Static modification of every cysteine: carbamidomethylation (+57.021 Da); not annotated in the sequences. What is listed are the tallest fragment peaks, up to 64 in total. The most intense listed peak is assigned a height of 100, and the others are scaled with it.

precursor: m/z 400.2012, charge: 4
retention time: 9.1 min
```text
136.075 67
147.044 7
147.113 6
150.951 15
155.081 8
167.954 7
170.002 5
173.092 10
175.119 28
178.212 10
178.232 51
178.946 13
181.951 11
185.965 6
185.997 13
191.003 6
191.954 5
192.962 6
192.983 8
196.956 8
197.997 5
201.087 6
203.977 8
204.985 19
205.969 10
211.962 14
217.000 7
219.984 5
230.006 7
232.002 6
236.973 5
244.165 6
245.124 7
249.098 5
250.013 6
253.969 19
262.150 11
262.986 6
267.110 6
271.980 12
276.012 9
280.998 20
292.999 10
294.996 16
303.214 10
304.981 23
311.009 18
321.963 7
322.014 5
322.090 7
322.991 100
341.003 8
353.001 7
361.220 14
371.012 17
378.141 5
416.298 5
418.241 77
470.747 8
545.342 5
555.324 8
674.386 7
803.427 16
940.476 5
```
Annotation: 175.119 [y1], 303.214 [y2], 416.298 [y3], 470.747 [y7++], 545.342 [y4], 674.386 [y5], 803.427 [y6], 940.476 [y7]
Candidate: KAEAEEHEEELKR
Confidence: 90%
PTMs: none | Molecular formula: C66H108N20O26 | Calculated mass: 1596.7744 Da | Explained intensity: 10% | Cleavages seen: 7 of 12 | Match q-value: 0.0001 | Residues the ladder does not order: K1-E6

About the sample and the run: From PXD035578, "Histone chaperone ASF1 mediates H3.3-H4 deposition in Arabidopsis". Origin (species): Arabidopsis thaliana. Experimental condition: strain: Col-0; method: IP-MS, 140 min gradient, Orbitrap. The digesting enzyme was trypsin. MS2 fragmentation method: HCD.